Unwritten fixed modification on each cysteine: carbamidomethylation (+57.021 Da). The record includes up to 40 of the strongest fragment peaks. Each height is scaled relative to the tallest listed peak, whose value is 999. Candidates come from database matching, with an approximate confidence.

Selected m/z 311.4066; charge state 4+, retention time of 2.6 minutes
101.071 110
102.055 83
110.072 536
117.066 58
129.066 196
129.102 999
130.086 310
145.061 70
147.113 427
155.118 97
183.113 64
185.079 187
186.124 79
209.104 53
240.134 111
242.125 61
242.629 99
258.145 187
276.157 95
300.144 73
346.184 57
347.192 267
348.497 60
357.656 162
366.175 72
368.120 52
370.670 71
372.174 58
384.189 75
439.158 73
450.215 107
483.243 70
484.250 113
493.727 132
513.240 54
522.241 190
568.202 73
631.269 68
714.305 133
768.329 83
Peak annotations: 147.11 -> y1 +K; 276.16 -> y2 +E; 347.19 -> y3 +A; 484.25 -> y4 +H; 242.63 -> y4²⁺; 300.14 -> y5²⁺ +D; 714.31 -> y6 +N[+0.9840]; 357.66 -> y6²⁺; 450.22 -> y8²⁺ +GK; 493.73 -> y9²⁺ +S; 522.24 -> y10²⁺ +G; 348.50 -> y10³⁺; 372.17 -> y11³⁺ +A; 366.18 -> b11³⁺; 129.10 -> y1-H2O; 130.09 -> y1-NH3; 258.15 -> y2-H2O; 513.24 -> y10-H2O²⁺; 183.11 -> b2-NH3; 240.13 -> b3-NH3; 384.19 -> b5-NH3; 101.07 -> int. AG-CO; 117.07 -> int. GS-CO; 129.07 -> int. AG; 145.06 -> int. GS; 186.12 -> int. GK; 209.10 -> int. HA; 368.12 -> int. N[+0.9840]DH; 439.16 -> int. N[+0.9840]DHA; 102.06 -> E immonium; 110.07 -> H immonium
ID: KAGSGKN[+0.9840]DHAEK
Assignment confidence: confident
Molecular formula: C50H83N17O20
Theoretical neutral mass: 1241.6000 Da
Precursor mass error: -2.2 ppm
Matched intensity: 87%
Precursor neutral mass: 1241.597 Da

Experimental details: Organism(s): Homo sapiens. The sample: material: high-grade serous ovarian tumour tissue; clinical group: high-grade serous ovarian cancer. The digestion used trypsin. Fragmentation was done with HCD.